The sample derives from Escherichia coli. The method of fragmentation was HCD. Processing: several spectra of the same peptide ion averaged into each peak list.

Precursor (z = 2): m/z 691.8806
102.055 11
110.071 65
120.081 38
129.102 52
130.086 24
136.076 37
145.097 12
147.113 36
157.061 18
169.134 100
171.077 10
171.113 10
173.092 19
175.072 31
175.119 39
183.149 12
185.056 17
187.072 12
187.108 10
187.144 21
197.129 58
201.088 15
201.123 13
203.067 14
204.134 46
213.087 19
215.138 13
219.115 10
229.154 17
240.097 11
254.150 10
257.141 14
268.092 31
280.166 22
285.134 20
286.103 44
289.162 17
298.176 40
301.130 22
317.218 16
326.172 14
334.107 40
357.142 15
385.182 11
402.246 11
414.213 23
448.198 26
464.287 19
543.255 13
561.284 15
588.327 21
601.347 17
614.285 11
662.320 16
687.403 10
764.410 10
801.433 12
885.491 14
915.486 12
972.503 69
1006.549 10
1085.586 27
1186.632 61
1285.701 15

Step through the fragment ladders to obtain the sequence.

For precursor m/z 691.8806 and charge 2+: neutral mass 1381.747 Da.

From a start of water plus a proton (19.018), the y ions read from the C-terminal end:
y1 175.119: +156.101 = R
y ion 289.162: +114.043 = a gap consistent with N, or G + G
y ion 402.246: +113.084 = L/I
y ion 588.327: +186.081 = W
y ion 801.433: +213.106 = possibly G + R, or N + V (order not shown)
y ion 915.486: +114.053 = N
y ion 972.503: +57.017 = G
y ion 1085.586: +113.083 = L/I
y ion 1186.632: +101.046 = T
y ion 1285.701: +99.069 = V
Beyond the last y ion, up to the whole peptide (MH+): 97.05 = P

The b ladder begins at 1.007 (a proton) and is read from the N-terminus:
b2 197.129: +196.122 = possibly P + V (order not shown)
b3 298.176: +101.047 = T

That gives PVTLGN<213.106>WL<114.043>R; these steps do not settle the rest. L = Leu or Ile.

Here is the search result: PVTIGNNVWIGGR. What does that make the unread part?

NV accounts for the 213.106 gap (calc. 213.111).
GG accounts for the 114.043 gap (calc. 114.043).
Its calculated mass is 1381.747 Da, and the precursor gives 1381.747.

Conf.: 99%
Peak assignments: 175.12 is y1; 289.16 is y3; 402.25 is y4; 588.33 is y5; 801.43 is y7; 915.49 is y8; 972.50 is y9; 1085.59 is y10; 1186.63 is y11; 1285.70 is y12; 197.13 is b2; 298.18 is b3; 280.17 is b3-H2O; 169.13 is a2; 385.18 is internal GNNV; 414.21 is internal WIGG